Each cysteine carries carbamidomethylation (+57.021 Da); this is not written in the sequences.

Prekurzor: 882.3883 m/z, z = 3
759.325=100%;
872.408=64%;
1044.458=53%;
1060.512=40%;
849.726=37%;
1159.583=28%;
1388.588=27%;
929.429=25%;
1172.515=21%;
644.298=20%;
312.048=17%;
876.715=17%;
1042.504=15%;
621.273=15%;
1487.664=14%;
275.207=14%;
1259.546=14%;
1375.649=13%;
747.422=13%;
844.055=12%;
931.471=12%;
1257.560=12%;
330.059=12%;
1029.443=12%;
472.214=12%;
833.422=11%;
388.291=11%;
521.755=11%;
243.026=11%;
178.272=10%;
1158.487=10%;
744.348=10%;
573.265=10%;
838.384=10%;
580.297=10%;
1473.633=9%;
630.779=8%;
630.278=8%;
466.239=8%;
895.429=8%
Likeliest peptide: RDAETADIGDQSEVES[Phospho]DTEELKK
Chance of being right: 95%
PTMs: phosphorylation on S16 | Formula: C103H170N29O50P | Theoretical neutral mass: 2644.1389 Da | Explained intensity: 85% | Order not shown by the fragments: R1-E4, S16-D17, T18-E20
Fragment annotation: [(275.207, "y2 +KK"), (388.291, "y3 +L"), (747.422, "y6 +TEE"), (1029.443, "y8 +S[Phospho]D"), (1158.487, "y9 +E"), (1257.560, "y10 +V"), (1473.633, "y12 +SE"), (472.214, "b4"), (573.265, "b5 +T"), (644.298, "b6 +A"), (759.325, "b7 +D"), (872.408, "b8 +I"), (929.429, "b9 +G"), (1044.458, "b10 +D"), (1172.515, "b11 +Q"), (1259.546, "b12 +S"), (630.278, "b12++"), (1388.588, "b13 +E"), (1487.664, "b14 +V"), (931.471, "y8-H3PO4"), (466.239, "y8-H3PO4++"), (1060.512, "y9-H3PO4"), (1159.583, "y10-H3PO4"), (580.297, "y10-H3PO4++"), (1375.649, "y12-H3PO4"), (838.384, "y15-H3PO4++"), (621.273, "b12-H2O++"), (849.726, "p-H3PO4+++"), (876.715, "p-NH3+++"), (630.779, "b12++ iso1")]

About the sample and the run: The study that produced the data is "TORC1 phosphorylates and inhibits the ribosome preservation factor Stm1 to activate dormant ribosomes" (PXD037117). Organisms in this study: Saccharomyces cerevisiae and Homo sapiens. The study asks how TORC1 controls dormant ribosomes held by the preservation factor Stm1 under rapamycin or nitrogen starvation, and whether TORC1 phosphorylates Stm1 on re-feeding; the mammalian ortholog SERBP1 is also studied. Acquisition instrument: Orbitrap Fusion Lumos.